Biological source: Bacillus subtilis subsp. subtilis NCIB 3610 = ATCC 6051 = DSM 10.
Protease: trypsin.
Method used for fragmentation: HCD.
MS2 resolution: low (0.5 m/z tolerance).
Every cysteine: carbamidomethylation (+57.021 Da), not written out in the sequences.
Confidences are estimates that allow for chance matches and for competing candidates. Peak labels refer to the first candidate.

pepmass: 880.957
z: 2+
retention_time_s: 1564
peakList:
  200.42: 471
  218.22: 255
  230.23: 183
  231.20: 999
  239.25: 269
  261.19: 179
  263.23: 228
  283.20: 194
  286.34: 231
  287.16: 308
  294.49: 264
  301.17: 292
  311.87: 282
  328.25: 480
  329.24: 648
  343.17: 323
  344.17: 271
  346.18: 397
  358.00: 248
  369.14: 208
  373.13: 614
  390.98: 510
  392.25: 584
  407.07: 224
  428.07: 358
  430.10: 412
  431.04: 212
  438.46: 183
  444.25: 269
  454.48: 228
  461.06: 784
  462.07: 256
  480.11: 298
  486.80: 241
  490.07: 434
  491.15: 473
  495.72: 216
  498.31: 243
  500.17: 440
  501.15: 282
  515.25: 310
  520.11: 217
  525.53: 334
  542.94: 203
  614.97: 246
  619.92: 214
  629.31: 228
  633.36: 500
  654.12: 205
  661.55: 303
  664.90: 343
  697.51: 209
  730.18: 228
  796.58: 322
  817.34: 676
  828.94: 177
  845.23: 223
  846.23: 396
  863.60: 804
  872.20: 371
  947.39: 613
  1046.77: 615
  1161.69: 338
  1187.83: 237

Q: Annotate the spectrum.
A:
mz,ion
218.22,y2
283.20,b3-H2O
301.17,b3
346.18,y3
430.10,b4
444.25,y4-NH3
461.06,y4
462.07,y4 isotope
486.80,b10 2+
846.23,y8
872.20,precursor-H2O 2+
947.39,y9
1046.77,y10
1161.69,y11

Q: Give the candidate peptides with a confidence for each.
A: AKTEIGDVTGQTVDQAK (99%)